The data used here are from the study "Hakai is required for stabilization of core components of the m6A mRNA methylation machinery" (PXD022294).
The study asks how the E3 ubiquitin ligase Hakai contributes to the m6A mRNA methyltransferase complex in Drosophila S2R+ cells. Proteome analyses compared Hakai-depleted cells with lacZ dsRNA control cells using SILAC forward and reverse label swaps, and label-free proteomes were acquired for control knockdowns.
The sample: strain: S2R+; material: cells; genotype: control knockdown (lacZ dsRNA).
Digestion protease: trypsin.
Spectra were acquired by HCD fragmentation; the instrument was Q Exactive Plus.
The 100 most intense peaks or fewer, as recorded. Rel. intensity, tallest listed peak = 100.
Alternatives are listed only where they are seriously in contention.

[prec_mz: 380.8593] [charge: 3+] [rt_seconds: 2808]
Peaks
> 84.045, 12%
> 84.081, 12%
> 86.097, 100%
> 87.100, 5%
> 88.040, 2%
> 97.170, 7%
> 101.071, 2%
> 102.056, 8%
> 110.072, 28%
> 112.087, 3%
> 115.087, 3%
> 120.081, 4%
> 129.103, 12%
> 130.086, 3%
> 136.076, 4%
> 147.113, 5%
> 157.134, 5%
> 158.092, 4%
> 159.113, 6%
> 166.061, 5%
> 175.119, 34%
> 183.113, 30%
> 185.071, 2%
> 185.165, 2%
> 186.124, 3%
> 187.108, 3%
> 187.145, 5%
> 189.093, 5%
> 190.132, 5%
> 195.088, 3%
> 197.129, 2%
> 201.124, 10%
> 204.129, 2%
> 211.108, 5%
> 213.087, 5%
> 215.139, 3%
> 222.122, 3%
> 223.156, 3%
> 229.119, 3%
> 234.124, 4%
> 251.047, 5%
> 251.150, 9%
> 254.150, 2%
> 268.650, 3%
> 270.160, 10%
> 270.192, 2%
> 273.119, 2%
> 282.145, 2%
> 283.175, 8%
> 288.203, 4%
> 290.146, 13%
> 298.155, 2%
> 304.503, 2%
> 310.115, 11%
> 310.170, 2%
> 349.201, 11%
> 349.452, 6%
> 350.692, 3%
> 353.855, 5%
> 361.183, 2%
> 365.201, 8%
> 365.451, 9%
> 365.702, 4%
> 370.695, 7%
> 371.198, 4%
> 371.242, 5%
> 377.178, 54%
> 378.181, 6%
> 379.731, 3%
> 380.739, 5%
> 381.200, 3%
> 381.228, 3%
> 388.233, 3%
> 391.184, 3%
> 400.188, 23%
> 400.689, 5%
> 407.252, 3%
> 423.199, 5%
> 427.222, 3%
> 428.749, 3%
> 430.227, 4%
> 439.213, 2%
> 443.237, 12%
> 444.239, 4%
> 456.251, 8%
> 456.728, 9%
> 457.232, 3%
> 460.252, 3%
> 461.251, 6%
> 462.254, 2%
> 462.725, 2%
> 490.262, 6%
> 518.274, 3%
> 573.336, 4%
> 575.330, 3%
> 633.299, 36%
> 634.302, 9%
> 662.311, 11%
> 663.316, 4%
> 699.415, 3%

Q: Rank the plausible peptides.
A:
1. EVIHGDISDR [very strong, 99%]

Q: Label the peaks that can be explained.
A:
* 84.045 = imm E-H2O
* 86.097 = imm L/I
* 87.100 = imm L/I isotope
* 88.040 = imm D
* 102.056 = a1
* 110.072 = imm H
* 112.087 = imm R-NH3
* 158.092 = y1-NH3
* 175.119 = y1
* 189.093 = y3++
* 195.088 = internal HG
* 201.124 = a2
* 211.108 = b2-H2O
* 223.156 = internal IH-CO
* 229.119 = b2
* 251.150 = internal IH
* 273.119 = y2-NH3
* 290.146 = y2
* 310.115 = internal HGD
* 377.178 = y3
* 378.181 = y3 isotope
* 391.184 = y7-H2O++
* 400.188 = y7++
* 400.689 = y7++ isotope
* 423.199 = internal IHGD
* 456.728 = y8++
* 457.232 = y8++ isotope
* 461.251 = b4-H2O
* 462.254 = b4-H2O isotope
* 490.262 = y4
* 518.274 = b5-H2O
* 633.299 = b6-H2O
* 634.302 = b6-H2O isotope
* 662.311 = y6
* 663.316 = y6 isotope

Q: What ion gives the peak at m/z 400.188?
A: m/z 400.188 is y7++: the last 7 residues (HGDISDR), charge 2+.

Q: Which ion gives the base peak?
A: The ion imm L/I gives the peak at m/z 86.097; it corresponds to the immonium ion of leucine or isoleucine.

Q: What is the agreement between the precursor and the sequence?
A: The theoretical value, m/z 380.8596, yields a relative error of -0.9 ppm.